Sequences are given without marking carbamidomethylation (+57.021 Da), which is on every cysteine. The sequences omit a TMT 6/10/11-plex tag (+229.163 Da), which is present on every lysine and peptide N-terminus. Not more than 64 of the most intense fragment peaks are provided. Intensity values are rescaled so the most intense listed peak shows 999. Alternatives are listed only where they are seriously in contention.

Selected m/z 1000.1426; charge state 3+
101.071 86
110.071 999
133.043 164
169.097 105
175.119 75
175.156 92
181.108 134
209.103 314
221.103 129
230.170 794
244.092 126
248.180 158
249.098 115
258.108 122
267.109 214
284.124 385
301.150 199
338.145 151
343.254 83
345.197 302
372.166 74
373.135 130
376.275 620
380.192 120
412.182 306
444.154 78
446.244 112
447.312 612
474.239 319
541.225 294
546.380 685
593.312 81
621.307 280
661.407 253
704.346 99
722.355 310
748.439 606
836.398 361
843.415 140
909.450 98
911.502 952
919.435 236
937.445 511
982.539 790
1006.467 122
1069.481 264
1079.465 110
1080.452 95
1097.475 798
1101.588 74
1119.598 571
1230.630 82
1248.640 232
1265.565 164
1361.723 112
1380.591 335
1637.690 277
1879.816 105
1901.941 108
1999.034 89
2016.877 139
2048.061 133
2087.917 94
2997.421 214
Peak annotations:
immonium Q: 101.071
immonium H: 110.071
immonium C(cam): 133.043
PA internal: 169.097
HA-CO internal: 181.108
HA internal: 209.103
intact tag: 230.170
DQ internal: 244.092
EH-H2O internal: 249.098
QE internal: 258.108
EH internal: 267.109
PAD internal: 284.124
EHA internal: 338.145
b1+: 345.197
HAY internal: 372.166
DQE internal: 373.135
y1+: 376.275
IEH internal: 380.192
PADQ internal: 412.182
CPAD internal: 444.154
a2+: 446.244
y2+: 447.312
b2+: 474.239
PADQE internal: 541.225
y3+: 546.380
a3+: 593.312
b3+: 621.307
y4+: 661.407
b4-H2O+: 704.346
b4+: 722.355
y5+: 748.439
b5+: 836.398
a6+: 909.450
y6+: 911.502
b6-H2O+: 919.435
b6+: 937.445
y7+: 982.539
a7+: 1069.481
b7-H2O+: 1079.465
b7-NH3+: 1080.452
b7+: 1097.475
y8-H2O+: 1101.588
y8+: 1119.598
y9-H2O+: 1230.630
y9+: 1248.640
b9+: 1265.565
y10+: 1361.723
b10+: 1380.591
b12+: 1637.690
b14+: 1879.816
y15+: 1901.941
b15+: 2016.877
b16+: 2087.917
Best candidate: DEFTNTCPADQEIEHAYSDVAK, probability 0.99
Formula: C123[13C]8H198N30[15N]2O46S
Precursor mass error: -0.3 ppm
From protein: Chloride intracellular channel protein 6 (CLIC6, Q96NY7)
Precursor neutral mass: 2997.406 Da
Order not fixed by the main ion series: P8-A9, Q11-E12

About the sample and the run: Sample organism: Homo sapiens. Conditions of this sample: material: esophageal biopsy; multiplexed: Barrett's esophagus, paired adjacent normal and non-Barrett's control biopsies. The digest was prepared with trypsin. Instrument used: Q Exactive HF-X. Fragment m/z values are singly charged equivalents where a charge could be assigned, and as recorded otherwise.